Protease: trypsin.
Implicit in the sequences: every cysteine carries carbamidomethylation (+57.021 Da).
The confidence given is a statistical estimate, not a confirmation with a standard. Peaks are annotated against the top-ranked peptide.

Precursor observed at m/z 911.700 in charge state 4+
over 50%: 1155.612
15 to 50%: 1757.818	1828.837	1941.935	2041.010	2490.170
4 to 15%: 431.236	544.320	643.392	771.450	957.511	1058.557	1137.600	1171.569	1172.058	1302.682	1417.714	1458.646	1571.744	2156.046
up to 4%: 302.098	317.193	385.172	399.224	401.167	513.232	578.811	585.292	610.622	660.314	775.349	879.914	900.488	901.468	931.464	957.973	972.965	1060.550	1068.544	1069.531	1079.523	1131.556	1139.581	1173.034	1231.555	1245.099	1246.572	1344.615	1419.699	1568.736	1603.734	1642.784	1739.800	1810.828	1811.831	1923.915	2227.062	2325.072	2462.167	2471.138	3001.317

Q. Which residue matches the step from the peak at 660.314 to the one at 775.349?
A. It works out to 115.035, which fits aspartate (D) (residue mass 115.027).

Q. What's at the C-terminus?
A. Arginine (R)

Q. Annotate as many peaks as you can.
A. 317.193 y3 +AAR | 431.236 y4 +N | 544.320 y5 +I | 643.392 y6 +V | 771.450 y7 +Q | 900.488 y8 +E | 957.511 y9 +G | 1058.557 y10 +T | 1155.612 y11 +P | 1302.682 y12 +F | 1417.714 y13 +D | 660.314 b6 | 775.349 b7 +D | 1131.556 b10 +SRL | 1458.646 b13 +PDD | 1571.744 b14 +L | 1642.784 b15 +A | 1757.818 b16 +D | 1828.837 b17 +A | 1941.935 b18 +L | 2041.010 b19 +V | 2156.046 b20 +D | 2227.062 b21 +A | 1171.569 b22++ +D | 1245.099 b23++ +F | 1137.600 y11-H2O | 399.224 b4-NH3 | 1739.800 b16-H2O | 1810.828 b17-H2O | 1811.831 b17-NH3 | 1923.915 b18-H2O | 1069.531 b20-H2O++ | 2325.072 b22-NH3 | 2471.138 b23-H2O | 302.098 DAD internal | 385.172 PTGE internal | 401.167 VDAD internal | 513.232 PTGEQ internal

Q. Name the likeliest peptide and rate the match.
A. KVTSEDDSRLPDDLADALVDADFPTGEQVINAAR, probability 99%

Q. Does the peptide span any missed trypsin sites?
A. Count: 2. Location: after K1 and R9.